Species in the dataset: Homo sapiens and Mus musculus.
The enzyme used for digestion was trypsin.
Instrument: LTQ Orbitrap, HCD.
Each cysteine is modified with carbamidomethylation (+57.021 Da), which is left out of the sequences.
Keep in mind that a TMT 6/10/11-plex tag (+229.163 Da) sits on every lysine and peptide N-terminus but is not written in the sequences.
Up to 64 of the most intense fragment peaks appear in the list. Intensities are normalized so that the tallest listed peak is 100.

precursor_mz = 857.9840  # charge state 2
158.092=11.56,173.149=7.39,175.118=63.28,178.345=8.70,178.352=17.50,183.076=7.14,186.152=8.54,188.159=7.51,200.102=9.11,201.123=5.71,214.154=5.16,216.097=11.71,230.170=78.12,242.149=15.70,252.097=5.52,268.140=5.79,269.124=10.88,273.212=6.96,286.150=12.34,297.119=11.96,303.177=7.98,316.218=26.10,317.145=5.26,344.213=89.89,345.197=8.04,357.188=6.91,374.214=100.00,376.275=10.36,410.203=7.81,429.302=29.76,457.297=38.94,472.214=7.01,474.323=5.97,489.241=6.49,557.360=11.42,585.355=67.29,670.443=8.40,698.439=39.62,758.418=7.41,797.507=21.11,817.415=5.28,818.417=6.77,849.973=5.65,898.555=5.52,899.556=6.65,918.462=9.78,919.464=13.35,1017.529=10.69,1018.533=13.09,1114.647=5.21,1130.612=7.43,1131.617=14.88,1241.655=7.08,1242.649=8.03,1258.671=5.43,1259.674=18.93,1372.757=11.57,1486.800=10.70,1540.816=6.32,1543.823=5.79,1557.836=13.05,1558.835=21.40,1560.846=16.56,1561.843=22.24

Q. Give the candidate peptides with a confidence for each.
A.
* NIQLVTSQIDAQR: 0.99

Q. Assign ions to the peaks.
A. {"y1-NH3": 158.092, "y1": 175.118, "internal AQ": 200.102, "internal VT": 201.123, "internal IQ-CO": 214.154, "internal SQ": 216.097, "cleaved tag": 230.170, "internal IQ": 242.149, "y2-NH3": 286.150, "y2": 303.177, "a1": 316.218, "internal TSQ": 317.145, "b1": 344.213, "y3-NH3": 357.188, "y3": 374.214, "a2": 429.302, "b2": 457.297, "y4-NH3": 472.214, "y4": 489.241, "a3": 557.360, "b3": 585.355, "a4": 670.443, "b4": 698.439, "b5": 797.507, "y7": 817.415, "b6": 898.555, "y8": 918.462, "y9": 1017.529, "y9 isotope": 1018.533, "y10": 1130.612, "y11-NH3": 1241.655, "y11-NH3 isotope": 1242.649, "y11": 1258.671}

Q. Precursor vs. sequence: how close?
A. Theoretical m/z = 857.9861, thus error = -2.4 ppm.

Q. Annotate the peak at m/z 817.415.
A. For m/z 817.415, the assignment is y7: the last 7 residues (SQIDAQR), charge 1+.

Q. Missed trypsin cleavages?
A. Zero missed sites.

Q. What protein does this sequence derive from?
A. THO complex subunit 4 (ALYREF, Q86V81, Homo sapiens), residues 177 to 189.